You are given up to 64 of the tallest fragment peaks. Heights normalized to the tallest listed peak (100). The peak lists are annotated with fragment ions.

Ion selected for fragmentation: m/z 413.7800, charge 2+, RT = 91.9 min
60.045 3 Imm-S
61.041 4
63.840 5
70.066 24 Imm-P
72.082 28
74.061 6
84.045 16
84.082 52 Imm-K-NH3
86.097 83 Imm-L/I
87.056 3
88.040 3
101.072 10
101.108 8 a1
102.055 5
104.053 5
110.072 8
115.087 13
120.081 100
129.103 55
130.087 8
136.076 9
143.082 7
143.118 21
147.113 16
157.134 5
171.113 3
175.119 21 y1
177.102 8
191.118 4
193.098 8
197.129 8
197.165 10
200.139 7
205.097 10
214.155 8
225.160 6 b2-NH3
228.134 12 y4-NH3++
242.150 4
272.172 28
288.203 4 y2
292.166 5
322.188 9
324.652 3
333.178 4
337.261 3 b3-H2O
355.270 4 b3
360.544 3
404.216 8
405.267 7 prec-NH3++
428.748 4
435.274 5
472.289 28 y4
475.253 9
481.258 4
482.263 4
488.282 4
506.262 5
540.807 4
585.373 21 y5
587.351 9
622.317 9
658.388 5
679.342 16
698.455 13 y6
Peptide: KLLPSLR
How sure: 98%
Competing matches: nothing close
Mods: none
Elemental formula: C38H71N11O9
Monoisotopic mass: 825.5436 Da
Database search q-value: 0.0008
Observed mass: 825.545 Da
Order not shown by the fragments: P4-S5

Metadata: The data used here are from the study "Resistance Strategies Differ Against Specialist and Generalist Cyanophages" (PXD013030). The peptides come from proteins digested with trypsin. Mass spectrometer Q Exactive, fragmentation HCD.